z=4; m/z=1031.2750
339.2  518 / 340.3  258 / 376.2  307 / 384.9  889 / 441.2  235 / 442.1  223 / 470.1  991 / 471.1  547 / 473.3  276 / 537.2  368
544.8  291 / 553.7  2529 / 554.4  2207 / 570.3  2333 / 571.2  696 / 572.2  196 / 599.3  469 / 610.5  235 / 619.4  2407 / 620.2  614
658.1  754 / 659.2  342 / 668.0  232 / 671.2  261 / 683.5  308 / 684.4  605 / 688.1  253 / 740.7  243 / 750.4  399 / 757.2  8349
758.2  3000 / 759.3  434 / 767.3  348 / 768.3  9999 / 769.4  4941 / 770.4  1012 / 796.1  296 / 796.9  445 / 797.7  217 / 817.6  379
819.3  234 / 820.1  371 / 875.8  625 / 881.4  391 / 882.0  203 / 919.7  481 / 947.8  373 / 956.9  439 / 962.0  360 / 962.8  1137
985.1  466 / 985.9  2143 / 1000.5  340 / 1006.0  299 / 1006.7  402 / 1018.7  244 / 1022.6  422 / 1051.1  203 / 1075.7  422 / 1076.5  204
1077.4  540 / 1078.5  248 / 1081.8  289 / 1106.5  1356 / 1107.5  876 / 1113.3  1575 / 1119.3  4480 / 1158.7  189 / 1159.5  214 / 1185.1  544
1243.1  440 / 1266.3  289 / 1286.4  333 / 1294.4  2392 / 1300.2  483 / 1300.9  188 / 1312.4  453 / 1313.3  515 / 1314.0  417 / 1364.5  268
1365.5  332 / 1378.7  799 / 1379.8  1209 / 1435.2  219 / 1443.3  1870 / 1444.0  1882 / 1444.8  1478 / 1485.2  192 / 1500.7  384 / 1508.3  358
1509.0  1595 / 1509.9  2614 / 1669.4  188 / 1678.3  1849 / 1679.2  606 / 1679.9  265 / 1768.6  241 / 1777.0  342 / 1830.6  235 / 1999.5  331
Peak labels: 768.3 y(5), 757.2 b(5), 769.4 y(5) isotope, 758.2 b(5) isotope, 553.7 y(8)^2+, 619.4 y(9)^2+, 570.3 y(3), 1443.3 b(23)^2+, 1678.3 b(27)^2+, 1509.0 b(24)^2+, 1106.5 y(8), 384.9 y(5)^2+, 1107.5 y(8) isotope, 1378.7 b(22)^2+, 658.1 b(4), 571.2 y(3) isotope, 1243.1 b(19)^2+, 1022.6 b(8), 750.4 y(5)-H2O, 881.4 y(6), 659.2 b(4) isotope, 376.2 y(1), 1266.3 y(20)^2+, 473.3 y(2), 671.2 y(4), 441.2 y(6)^2+
Likeliest peptide: [TMT6plex]-AEEVVPPAMYQFSQYVC[Carbamidomethyl]QQTGLEMPQLPTPPK[TMT6plex] (confidence 0.99)
PTMs: a TMT 6/10/11-plex tag on the N-terminus, carbamidomethylation on C17 and a TMT 6/10/11-plex tag on K32; Monoisotopic mass: 4121.0718 Da; Error: -0.2 ppm; Explained intensity: 52%; Cleavages seen: 14 of 31; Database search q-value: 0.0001; Source protein: MICOS complex subunit MIC13 (Micos13, Q8R404); Residues: 44-75; Stretches of unproven order: A1-V4, P6-A8, M9-F12, S13-Q19, T20-L22, P25-Q26

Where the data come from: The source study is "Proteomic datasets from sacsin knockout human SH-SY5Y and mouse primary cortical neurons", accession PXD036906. Species of origin: Mus musculus. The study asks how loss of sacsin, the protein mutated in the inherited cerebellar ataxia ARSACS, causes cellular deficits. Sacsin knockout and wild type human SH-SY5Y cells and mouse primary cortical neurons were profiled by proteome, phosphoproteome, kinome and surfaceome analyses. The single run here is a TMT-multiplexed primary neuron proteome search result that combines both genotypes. The proteins underwent trypsin digestion. Fragmentation was done with CID. Low-resolution MS/MS; allow 0.5 m/z on fragment masses.